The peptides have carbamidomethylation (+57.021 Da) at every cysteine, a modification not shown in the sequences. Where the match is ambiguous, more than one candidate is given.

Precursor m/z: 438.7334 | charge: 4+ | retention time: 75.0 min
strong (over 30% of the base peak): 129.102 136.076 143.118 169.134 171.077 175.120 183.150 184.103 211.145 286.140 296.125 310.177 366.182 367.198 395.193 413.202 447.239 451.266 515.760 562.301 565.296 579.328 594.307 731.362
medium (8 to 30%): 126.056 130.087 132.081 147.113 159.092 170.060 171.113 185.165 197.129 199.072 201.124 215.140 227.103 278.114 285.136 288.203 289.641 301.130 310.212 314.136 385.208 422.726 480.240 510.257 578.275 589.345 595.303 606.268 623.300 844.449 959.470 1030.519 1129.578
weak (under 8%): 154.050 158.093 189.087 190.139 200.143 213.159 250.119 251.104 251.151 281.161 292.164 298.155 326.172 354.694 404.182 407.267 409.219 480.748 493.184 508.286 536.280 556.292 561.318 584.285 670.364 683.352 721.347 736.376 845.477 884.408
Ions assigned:
129.102  y1-H2O
130.087  y1-NH3
136.076  imm. Y
143.118  internal VA-CO
147.113  y1
169.134  internal PV-CO
171.113  internal VA
183.150  internal PI-CO
185.165  internal IV-CO
189.087  a2
197.129  internal PV
199.072  b2-H2O
211.145  internal PI
213.159  internal IV
251.151  internal IH
285.136  internal HF
286.140  a3
292.164  y2-H2O
296.125  b3-H2O
301.130  internal HY
310.177  y2
310.212  internal VPI
314.136  b3
366.182  y5++
385.208  a4
395.193  b4-H2O
407.267  internal PVPI
413.202  b4
422.726  y6++
447.239  y3
480.240  y7++
510.257  b5
515.760  y8++
556.292  y9-H2O++
565.296  y9++
594.307  y4
670.364  y11++
731.362  y5
844.449  y6
959.470  y7
1030.519  y8
1129.578  y9
Possible identities:
* ESPVPIVADIHFHYK (confidence 99%)
Calculated monoisotopic mass: 1750.9043 Da
Precursor error: +0.1 ppm
Share of listed intensity explained: 64%
Bonds covered: 12 of 14
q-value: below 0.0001
Protein: 4-hydroxy-3-methylbut-2-en-1-yl diphosphate synthase (flavodoxin) (ispG, A1B323)
Residues: 83-97
Neutral mass: 1750.904 Da
Order not fixed by the main ion series: E1-P3

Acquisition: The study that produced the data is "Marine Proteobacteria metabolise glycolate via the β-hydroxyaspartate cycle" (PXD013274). Sample source (organism): Paracoccus denitrificans PD1222. Experimental condition: strain: PD1222; material: cells; time: mid-exponential phase; extract: SDS lysate, tryptic peptides (SP3). Enzyme: trypsin. The instrument was Q Exactive.